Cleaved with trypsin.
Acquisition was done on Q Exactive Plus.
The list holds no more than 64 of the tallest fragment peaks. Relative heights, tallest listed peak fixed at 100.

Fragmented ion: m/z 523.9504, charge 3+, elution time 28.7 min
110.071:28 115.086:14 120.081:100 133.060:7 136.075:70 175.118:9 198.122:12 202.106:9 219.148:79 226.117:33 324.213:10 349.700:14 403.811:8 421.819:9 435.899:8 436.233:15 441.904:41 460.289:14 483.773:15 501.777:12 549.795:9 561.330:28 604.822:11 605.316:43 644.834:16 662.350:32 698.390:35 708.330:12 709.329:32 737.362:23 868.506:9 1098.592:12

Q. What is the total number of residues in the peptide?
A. 14 residues long.

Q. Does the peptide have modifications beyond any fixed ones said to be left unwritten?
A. Modifications to report: none.

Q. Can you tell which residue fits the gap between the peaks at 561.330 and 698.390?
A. The difference is 137.060, which corresponds to histidine (H), residue mass 137.059.

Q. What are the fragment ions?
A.
120.08,F immonium
219.15,a2
605.32,b11^2
441.90,y12^3
698.39,y6
226.12,internal-PQ
662.35,y12^2
110.07,H immonium
561.33,y5
460.29,y4
349.70,y6^2
198.12,internal-PQ-CO
1098.59,y10
604.82,y11-H2O^2
175.12,y1
868.51,y8
549.80,y10^2

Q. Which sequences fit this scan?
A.
* FVPQETGIHTVSVR, near certain